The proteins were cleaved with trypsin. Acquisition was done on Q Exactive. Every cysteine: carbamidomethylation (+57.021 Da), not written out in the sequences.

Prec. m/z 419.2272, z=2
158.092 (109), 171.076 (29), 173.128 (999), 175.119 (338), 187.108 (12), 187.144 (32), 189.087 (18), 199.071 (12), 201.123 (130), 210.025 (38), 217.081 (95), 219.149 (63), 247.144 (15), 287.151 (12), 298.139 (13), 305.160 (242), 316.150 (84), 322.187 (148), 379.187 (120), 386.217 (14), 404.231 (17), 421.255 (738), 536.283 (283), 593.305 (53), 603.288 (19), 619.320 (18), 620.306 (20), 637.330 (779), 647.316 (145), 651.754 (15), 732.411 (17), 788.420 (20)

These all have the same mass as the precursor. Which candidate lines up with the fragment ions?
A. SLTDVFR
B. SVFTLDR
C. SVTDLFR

Choice A, SLTDVFR.

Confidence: high
What each peak is: 158.092: y1-NH3, 173.128: a2, 175.119: y1, 189.087: int TD-CO, 199.071: int TD-H2O, 201.123: b2, 217.081: int TD, 219.149: int VF-CO, 247.144: int VF, 298.139: int TDV-H2O, 305.160: y2-NH3, 316.150: int TDV, 322.187: y2, 404.231: y3-NH3, 421.255: y3, 536.283: y4, 619.320: y5-H2O, 620.306: y5-NH3, 637.330: y5